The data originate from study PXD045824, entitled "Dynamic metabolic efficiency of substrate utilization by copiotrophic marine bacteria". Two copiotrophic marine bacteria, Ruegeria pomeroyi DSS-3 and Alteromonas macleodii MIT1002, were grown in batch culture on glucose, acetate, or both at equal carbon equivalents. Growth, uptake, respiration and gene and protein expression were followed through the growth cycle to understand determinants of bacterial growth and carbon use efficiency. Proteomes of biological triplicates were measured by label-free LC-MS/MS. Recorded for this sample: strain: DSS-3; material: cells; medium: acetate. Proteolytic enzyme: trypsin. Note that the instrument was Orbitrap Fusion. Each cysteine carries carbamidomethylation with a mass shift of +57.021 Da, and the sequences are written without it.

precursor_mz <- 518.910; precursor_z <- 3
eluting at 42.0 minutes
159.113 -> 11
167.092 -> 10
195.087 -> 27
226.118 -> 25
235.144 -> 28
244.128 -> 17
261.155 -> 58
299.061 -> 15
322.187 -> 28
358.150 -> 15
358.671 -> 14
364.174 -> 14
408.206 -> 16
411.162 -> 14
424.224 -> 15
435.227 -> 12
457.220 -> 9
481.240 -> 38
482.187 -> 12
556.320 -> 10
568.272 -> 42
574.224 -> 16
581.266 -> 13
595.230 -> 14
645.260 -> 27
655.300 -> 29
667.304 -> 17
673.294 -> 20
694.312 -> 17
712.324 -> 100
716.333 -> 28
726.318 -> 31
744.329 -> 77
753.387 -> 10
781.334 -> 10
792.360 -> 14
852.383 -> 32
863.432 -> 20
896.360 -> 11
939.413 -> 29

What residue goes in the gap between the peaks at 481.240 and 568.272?
Here the gap is 87.032, a match for serine (S) with its residue mass of 87.032.

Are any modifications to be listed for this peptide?
Negative.

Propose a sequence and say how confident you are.
VYGHTDAVGSSGYNK - 99%

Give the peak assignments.
y7 712.324 | b7 744.329 | y2 261.155 | y5 568.272 | y4 481.240 | b7-H2O 726.318 | y6 655.300 | a7 716.333 | a2 235.144 | int(GH) 195.087 | b6 673.294 | y2-NH3 244.128 | y7-H2O 694.312 | int(YGH) 358.150 | int(GHTD) 411.162 | int(GH-CO) 167.092 | b4 457.220

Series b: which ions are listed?
b4, b6 and b7.

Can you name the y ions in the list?
y2, y4, y5, y6 and y7.

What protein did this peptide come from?
OmpA family protein (SPO3088, Q5LNW5, Ruegeria pomeroyi), residues 100 to 114.